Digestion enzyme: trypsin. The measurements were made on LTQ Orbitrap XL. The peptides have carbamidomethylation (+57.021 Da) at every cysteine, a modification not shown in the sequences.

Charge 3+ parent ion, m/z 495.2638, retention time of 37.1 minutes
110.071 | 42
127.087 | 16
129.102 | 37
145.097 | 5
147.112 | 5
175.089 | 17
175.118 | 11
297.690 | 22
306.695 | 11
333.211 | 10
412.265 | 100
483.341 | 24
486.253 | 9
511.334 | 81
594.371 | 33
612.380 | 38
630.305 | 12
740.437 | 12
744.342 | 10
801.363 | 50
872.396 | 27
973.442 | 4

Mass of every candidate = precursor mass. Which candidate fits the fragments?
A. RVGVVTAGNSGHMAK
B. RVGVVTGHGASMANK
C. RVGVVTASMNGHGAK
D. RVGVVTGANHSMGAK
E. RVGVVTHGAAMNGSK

A; RVGVVTAGNSGHMAK. Matching b and y ions: 12 for A, 7 for B, 8 for C, 10 for D and 7 for E.

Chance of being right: 0.99
Marked peaks:
- b_4, 412.265
- b_5, 511.334
- y_8, 801.363
- imm. H, 110.071
- b_6, 612.380
- y_1-H2O, 129.102
- b_6-H2O, 594.371
- y_9, 872.396
- a_5, 483.341
- b_6-H2O++, 297.690
- b_8, 740.437
- y_6, 630.305
- b_6++, 306.695
- b_7-H2O++, 333.211
- y_7, 744.342
- y_4, 486.253
- y_1, 147.112
- y_10, 973.442